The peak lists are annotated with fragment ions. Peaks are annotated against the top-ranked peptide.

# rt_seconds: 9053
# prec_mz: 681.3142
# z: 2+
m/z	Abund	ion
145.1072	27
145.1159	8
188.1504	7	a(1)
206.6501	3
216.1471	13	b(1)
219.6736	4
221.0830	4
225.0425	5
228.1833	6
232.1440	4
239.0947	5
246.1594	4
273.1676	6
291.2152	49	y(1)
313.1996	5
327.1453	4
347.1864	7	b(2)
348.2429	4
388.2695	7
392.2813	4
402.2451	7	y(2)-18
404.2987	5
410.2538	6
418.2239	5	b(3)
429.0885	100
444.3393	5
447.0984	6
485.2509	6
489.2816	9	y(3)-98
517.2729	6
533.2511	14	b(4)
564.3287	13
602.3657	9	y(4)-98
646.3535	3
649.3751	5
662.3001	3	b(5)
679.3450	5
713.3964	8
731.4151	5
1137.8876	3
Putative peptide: (+144.10)-AMADELS(+79.97)EK(+144.10)
Conf.: almost certain, 99%
Not ruled out: none in contention
Mods: an iTRAQ 4-plex tag on the N-terminus, phosphorylation on S7 and an iTRAQ 4-plex tag on K9
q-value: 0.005
Species: Homo sapiens
Observed mass: 1360.614 Da

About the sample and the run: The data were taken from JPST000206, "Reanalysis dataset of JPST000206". The specimen is from Homo sapiens. Conditions of this sample: strain: HCT116; material: cells; extract: IMAC phosphopeptide enrichment; itraq mix: metastatic clone (116, 117) and non-metastatic parent clone (114, 115). The proteins were cleaved with trypsin. Measurements were performed with LTQ Orbitrap Velos as the instrument.